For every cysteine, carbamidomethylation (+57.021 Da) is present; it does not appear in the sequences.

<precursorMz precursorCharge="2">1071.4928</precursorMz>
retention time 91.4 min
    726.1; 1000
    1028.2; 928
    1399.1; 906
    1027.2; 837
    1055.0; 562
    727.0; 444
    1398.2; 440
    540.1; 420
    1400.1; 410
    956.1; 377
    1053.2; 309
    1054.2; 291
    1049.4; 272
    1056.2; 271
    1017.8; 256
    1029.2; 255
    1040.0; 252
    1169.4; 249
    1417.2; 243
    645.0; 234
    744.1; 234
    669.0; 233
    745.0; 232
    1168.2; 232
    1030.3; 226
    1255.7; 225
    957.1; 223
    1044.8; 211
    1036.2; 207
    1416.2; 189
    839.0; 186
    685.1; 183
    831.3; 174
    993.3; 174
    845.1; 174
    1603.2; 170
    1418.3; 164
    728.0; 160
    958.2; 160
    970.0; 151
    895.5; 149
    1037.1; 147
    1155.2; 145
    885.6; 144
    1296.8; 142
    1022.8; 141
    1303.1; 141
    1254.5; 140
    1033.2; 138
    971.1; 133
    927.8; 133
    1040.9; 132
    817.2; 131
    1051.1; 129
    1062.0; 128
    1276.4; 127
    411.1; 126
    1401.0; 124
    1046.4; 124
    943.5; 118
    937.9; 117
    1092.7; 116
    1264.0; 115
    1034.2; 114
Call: [-17.0265]-QAFDEAVTELDTLGEETYK
Reliability: 0.99
Modified residues: cyclisation to pyroglutamate on the N-terminus
Elemental formula: C94H140N20O37
Theoretical neutral mass: 2140.9688 Da
Precursor error: +1.0 ppm
Explained intensity: 20%
Backbone bonds with an ion: 9 of 18
Annotated peaks:
    726.1; 1000 (y6)
    1028.2; 928 (?)
    1399.1; 906 (?)
    1027.2; 837 (?)
    1055.0; 562 (?)
    727.0; 444 (y6 isotope)
    1398.2; 440 (?)
    540.1; 420 (y4)
    1400.1; 410 (?)
    956.1; 377 (?)
    1053.2; 309 (?)
    1054.2; 291 (?)
    1049.4; 272 (?)
    1056.2; 271 (?)
    1017.8; 256 (?)
    1029.2; 255 (?)
    1040.0; 252 (?)
    1169.4; 249 (?)
    1417.2; 243 (?)
    645.0; 234 (b6)
    744.1; 234 (b7)
    669.0; 233 (y5)
    745.0; 232 (?)
    1168.2; 232 (y10)
    1030.3; 226 (?)
    1255.7; 225 (?)
    957.1; 223 (?)
    1044.8; 211 (?)
    1036.2; 207 (?)
    1416.2; 189 (?)
    839.0; 186 (y7)
    685.1; 183 (?)
    831.3; 174 (?)
    993.3; 174 (?)
    845.1; 174 (b8)
    1603.2; 170 (?)
    1418.3; 164 (?)
    728.0; 160 (?)
    958.2; 160 (?)
    970.0; 151 (?)
    895.5; 149 (?)
    1037.1; 147 (?)
    1155.2; 145 (?)
    885.6; 144 (?)
    1296.8; 142 (?)
    1022.8; 141 (?)
    1303.1; 141 (?)
    1254.5; 140 (?)
    1033.2; 138 (?)
    971.1; 133 (?)
    927.8; 133 (?)
    1040.9; 132 (?)
    817.2; 131 (?)
    1051.1; 129 (?)
    1062.0; 128 (?)
    1276.4; 127 (?)
    411.1; 126 (y3)
    1401.0; 124 (?)
    1046.4; 124 (?)
    943.5; 118 (?)
    937.9; 117 (?)
    1092.7; 116 (?)
    1264.0; 115 (?)
    1034.2; 114 (?)

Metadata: The protein sample was treated with trypsin for digestion. The peptide ions were fragmented by CID. Fragment masses are of low resolution, good to about 0.5 m/z.